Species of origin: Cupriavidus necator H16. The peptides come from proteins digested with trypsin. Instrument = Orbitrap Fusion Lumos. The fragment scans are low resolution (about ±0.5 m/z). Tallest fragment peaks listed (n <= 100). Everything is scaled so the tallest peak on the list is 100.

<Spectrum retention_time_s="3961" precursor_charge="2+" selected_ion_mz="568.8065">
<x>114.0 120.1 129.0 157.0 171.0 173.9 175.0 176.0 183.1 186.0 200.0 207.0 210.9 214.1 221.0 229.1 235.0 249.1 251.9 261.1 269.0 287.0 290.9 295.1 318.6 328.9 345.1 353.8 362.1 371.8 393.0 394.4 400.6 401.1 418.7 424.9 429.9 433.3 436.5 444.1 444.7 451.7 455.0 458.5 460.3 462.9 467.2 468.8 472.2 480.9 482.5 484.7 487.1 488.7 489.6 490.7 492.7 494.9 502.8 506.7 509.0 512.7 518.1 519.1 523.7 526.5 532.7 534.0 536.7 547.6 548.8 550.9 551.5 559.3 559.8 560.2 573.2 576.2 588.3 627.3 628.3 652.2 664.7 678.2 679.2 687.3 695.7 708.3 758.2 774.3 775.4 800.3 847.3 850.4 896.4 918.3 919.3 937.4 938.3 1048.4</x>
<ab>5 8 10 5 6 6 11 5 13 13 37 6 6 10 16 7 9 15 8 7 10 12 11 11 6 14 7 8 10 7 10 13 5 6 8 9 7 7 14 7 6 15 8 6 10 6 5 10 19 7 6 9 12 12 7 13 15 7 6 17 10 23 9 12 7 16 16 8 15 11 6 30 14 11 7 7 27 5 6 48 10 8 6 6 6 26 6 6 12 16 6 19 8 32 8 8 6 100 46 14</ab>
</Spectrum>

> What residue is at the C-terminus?
Arginine, written R.

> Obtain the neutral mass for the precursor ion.
Taking the proton mass 1.00728 off the m/z and then multiplying by 2 gives 1135.598 Da.

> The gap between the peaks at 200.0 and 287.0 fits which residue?
The separation is 87.0, consistent with serine (S) at residue mass 87.0.

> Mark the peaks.
y1	175.0
y3	401.1
y4	472.2
y5	573.2
y6	687.3
y7	850.4
y8	937.4
b2	200.0
b3	287.0
y1-H2O	157.0
b3-H2O	269.0
p-H2O++	559.8
y8 iso1	938.3

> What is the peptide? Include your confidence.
{"AQSYNTALLR": 0.99}

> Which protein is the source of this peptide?
NAD(P)H-dependent oxidoreductase (H16_A1676, Q0KB16), residues 13 to 22.

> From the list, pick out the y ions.
y1, y3, y4, y5, y6, y7 and y8.

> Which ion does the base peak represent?
The signal at m/z 937.4 is annotated y8: the last 8 residues (SYNTALLR), charge 1+.

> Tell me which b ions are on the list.
b2 and b3.